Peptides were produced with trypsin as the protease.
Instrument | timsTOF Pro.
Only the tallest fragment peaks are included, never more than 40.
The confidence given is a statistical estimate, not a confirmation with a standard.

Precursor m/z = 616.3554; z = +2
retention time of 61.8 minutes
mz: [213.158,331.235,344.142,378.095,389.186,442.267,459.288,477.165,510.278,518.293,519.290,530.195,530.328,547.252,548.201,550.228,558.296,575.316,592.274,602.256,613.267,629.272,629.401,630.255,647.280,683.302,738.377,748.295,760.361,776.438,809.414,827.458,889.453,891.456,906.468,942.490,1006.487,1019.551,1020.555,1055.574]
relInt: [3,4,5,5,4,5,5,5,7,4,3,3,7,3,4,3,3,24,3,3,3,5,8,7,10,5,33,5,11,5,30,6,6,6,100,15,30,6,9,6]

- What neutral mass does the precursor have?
  1230.696 Da. Working: subtract the proton mass 1.00728 from the m/z, then multiply by 2.

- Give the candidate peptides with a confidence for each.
  VLLPAYGGSNIK (prob. 99%)

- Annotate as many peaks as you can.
  518.293 y5, 575.316 y6, 738.377 y7, 809.414 y8, 906.468 y9, 1019.551 y10, 510.278 y10²⁺, 213.158 b2
Probably mixed in: LIDDM[Oxidation]VAQAIK/2 at m/z 616.83, with 331.235 y3, 530.328 y5, 629.401 y6, 776.438 y7, 891.456 y8, 1006.487 y9